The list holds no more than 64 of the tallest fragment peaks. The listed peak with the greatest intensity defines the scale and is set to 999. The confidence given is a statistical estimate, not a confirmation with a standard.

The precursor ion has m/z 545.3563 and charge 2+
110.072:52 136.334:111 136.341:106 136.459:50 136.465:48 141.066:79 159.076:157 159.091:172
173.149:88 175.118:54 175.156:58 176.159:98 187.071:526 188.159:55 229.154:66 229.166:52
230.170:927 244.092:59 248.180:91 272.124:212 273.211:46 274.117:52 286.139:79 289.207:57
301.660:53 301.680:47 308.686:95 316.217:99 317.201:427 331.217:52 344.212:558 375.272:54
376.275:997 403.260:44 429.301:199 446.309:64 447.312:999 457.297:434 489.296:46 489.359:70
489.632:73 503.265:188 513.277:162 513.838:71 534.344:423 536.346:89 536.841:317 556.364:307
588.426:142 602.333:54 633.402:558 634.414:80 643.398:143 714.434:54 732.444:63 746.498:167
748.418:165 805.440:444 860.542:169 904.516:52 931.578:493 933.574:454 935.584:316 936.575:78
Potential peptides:
1. [+229.1629]-GGIVTGK[+229.1629] (leaning)
Measured neutral mass: 1088.698 Da
Interpreted peaks: {"whole tag": 230.170, "a(2)": 316.217, "b(2)": 344.212, "y(1)": 376.275, "a(3)": 429.301, "b(3)": 457.297, "y(3)": 534.344, "parent-H2O^2": 536.346, "parent-NH3^2": 536.841, "b(4)": 556.364, "b(6)": 714.434, "y(5)": 746.498}

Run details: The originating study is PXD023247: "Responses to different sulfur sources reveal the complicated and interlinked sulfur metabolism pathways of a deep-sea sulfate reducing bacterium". Sample species: Oceanidesulfovibrio marinus. The sample: run type: fraction series; strain: CS1; material: cells. The protease here was trypsin. Note that the data were acquired on Q Exactive Plus with HCD fragmentation.